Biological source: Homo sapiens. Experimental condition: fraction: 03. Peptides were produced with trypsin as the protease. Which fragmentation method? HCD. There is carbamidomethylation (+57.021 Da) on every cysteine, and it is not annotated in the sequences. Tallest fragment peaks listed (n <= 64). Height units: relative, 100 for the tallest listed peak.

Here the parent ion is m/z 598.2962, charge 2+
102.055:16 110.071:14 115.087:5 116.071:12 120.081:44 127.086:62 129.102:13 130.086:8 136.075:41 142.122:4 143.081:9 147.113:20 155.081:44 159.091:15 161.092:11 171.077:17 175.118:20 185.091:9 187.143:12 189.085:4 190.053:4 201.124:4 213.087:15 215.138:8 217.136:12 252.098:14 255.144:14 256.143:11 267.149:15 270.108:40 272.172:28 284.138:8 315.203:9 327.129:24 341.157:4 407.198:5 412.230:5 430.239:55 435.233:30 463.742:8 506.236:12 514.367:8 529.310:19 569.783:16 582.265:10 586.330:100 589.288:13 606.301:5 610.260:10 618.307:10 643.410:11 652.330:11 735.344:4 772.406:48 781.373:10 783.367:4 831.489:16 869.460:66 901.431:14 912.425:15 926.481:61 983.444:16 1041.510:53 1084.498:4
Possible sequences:
1) GPDGPWGVGTPR | almost certain
PTMs: none | Mass error: -0.3 ppm | Explained intensity: 65% | Backbone bonds with an ion: 10 of 11 | Protein match: Rho guanine nucleotide exchange factor 40 (ARHGEF40, Q8TER5) | Position in protein: 1065-1076 | Order not shown by the fragments: G9-T10
Fragment matches: 586.330 y6; 869.460 y8; 127.086 a2; 926.481 y9; 430.239 y4; 1041.510 y10; 772.406 y7; 155.081 b2; 270.108 b3; 435.233 y8^2; 272.172 y2; 327.129 b4; 175.118 y1; 529.310 y5; 569.783 y11^2; 213.087 internal PD; 159.091 imm. W; 252.098 b3-H2O; 255.144 y2-NH3; 589.288 prec-H2O^2; 256.143 internal PW-CO; 610.260 b6; 582.265 a6; 185.091 internal PD-CO; 284.138 internal PW; 463.742 y9^2; 412.230 y4-H2O; 341.157 internal GPW